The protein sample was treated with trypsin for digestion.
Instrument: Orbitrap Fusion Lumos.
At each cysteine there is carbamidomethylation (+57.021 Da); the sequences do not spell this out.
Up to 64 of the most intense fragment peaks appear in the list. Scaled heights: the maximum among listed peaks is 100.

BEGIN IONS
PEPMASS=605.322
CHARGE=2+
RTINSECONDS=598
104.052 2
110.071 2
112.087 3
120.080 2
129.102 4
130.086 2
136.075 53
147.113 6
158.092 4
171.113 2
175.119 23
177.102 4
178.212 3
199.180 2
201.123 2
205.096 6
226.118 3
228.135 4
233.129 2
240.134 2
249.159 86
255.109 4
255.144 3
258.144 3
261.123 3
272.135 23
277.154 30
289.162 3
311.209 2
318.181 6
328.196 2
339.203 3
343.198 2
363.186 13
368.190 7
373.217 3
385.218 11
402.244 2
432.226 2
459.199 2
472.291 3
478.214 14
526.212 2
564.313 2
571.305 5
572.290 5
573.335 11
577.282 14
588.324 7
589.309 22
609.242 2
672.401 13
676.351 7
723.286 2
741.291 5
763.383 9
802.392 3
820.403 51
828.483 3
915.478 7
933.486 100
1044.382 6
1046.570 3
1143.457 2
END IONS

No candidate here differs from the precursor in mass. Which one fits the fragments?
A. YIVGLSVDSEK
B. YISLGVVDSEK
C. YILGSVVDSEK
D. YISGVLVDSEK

C: YILGSVVDSEK.

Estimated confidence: high, 99%
Peak identities: 129.102 y1-H2O, 130.086 y1-NH3, 136.075 imm. Y, 147.113 y1, 171.113 internal LG, 249.159 a2, 258.144 y2-H2O, 277.154 b2, 343.198 internal GSVV, 363.186 y3, 478.214 y4, 577.282 y5, 676.351 y6, 763.383 y7, 802.392 y8-H2O, 820.403 y8, 915.478 y9-H2O, 933.486 y9, 1046.570 y10